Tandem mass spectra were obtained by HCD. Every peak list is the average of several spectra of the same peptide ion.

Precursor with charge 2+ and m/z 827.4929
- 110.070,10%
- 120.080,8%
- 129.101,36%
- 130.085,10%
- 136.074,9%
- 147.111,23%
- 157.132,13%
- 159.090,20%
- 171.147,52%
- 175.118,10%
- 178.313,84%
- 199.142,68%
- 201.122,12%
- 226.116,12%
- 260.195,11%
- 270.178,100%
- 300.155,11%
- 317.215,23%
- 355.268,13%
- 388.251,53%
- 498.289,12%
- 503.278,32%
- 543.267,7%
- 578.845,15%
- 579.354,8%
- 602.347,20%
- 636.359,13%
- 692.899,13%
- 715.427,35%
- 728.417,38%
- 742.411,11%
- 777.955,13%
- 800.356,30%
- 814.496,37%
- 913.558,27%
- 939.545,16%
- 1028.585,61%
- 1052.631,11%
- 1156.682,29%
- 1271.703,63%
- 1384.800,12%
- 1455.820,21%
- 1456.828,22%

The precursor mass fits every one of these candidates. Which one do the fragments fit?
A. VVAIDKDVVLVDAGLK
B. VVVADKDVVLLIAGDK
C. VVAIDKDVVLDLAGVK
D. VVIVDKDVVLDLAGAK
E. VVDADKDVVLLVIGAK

A, i.e. VVAIDKDVVLVDAGLK.

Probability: 99%
Peaks accounted for:
m/z 270.178: b3
m/z 199.142: b2
m/z 1271.703: y12
m/z 1028.585: y10
m/z 388.251: y4
m/z 171.147: a2
m/z 728.417: y14++
m/z 814.496: y8
m/z 129.101: y1-H2O
m/z 715.427: y7
m/z 503.278: y5
m/z 1156.682: y11
m/z 913.558: y9
m/z 317.215: y3
m/z 147.111: y1
m/z 1456.828: y14 isotope
m/z 1455.820: y14
m/z 602.347: y6
m/z 939.545: b9
m/z 578.845: y11++
m/z 692.899: y13++
m/z 777.955: y15++
m/z 636.359: y12++
m/z 498.289: b5
m/z 1384.800: y13
m/z 1052.631: b10
m/z 300.155: int AID
m/z 260.195: y2
m/z 130.085: y1-NH3
m/z 579.354: y11++ isotope